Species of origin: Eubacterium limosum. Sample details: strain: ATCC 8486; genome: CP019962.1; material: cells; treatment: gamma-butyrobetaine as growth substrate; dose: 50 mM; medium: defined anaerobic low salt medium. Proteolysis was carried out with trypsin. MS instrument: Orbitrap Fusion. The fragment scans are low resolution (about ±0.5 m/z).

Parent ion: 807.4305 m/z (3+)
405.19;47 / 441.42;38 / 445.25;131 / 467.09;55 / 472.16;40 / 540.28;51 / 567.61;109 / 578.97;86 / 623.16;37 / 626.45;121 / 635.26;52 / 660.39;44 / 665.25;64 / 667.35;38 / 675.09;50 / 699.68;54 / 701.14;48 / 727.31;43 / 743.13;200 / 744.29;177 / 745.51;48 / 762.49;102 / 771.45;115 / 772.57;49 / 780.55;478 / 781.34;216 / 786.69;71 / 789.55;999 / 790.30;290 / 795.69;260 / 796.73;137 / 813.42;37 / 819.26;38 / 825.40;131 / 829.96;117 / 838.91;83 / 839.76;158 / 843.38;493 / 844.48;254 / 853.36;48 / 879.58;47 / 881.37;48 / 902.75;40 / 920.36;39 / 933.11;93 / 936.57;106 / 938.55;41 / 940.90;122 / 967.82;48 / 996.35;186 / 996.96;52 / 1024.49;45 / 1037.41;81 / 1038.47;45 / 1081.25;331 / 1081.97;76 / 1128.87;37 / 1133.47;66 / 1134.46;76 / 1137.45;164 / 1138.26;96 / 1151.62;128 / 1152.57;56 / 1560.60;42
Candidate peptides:
1. IQGIGAGFVPDTLNTGVYDEIIK (fairly confident, 90%)
PTMs: none; Chemical formula: C110H174N26O35; Mass error: +2.6 ppm; Matched intensity: 57%; Bonds covered: 13 of 22; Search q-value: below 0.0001; Neutral mass: 2419.270 Da; Stretches of unproven order: I1-A6, G7-F8, P10-T12, D19-E20
Fragment annotation:
405.19;47 [?] / 441.42;38 [?] / 445.25;131 [?] / 467.09;55 [?] / 472.16;40 [?] / 540.28;51 [b6] / 567.61;109 [?] / 578.97;86 [b12(2+)] / 623.16;37 [?] / 626.45;121 [b13-H2O(2+)] / 635.26;52 [?] / 660.39;44 [?] / 665.25;64 [?] / 667.35;38 [?] / 675.09;50 [?] / 699.68;54 [?] / 701.14;48 [?] / 727.31;43 [?] / 743.13;200 [b15(2+)] / 744.29;177 [?] / 745.51;48 [?] / 762.49;102 [y6-H2O or b16-H2O(2+)] / 771.45;115 [b16(2+)] / 772.57;49 [?] / 780.55;478 [y6] / 781.34;216 [?] / 786.69;71 [?] / 789.55;999 [y14(2+)] / 790.30;290 [?] / 795.69;260 [?] / 796.73;137 [?] / 813.42;37 [?] / 819.26;38 [?] / 825.40;131 [b9-H2O] / 829.96;117 [y15-H2O(2+)] / 838.91;83 [y15(2+)] / 839.76;158 [?] / 843.38;493 [b9] / 844.48;254 [b9 13C] / 853.36;48 [?] / 879.58;47 [y7] / 881.37;48 [?] / 902.75;40 [b18(2+)] / 920.36;39 [?] / 933.11;93 [?] / 936.57;106 [y8] / 938.55;41 [?] / 940.90;122 [y17(2+)] / 967.82;48 [?] / 996.35;186 [?] / 996.96;52 [?] / 1024.49;45 [b20(2+)] / 1037.41;81 [y9] / 1038.47;45 [y9 13C] / 1081.25;331 [b21(2+)] / 1081.97;76 [?] / 1128.87;37 [?] / 1133.47;66 [?] / 1134.46;76 [?] / 1137.45;164 [b22(2+)] / 1138.26;96 [?] / 1151.62;128 [y10] / 1152.57;56 [y10 13C] / 1560.60;42 [?]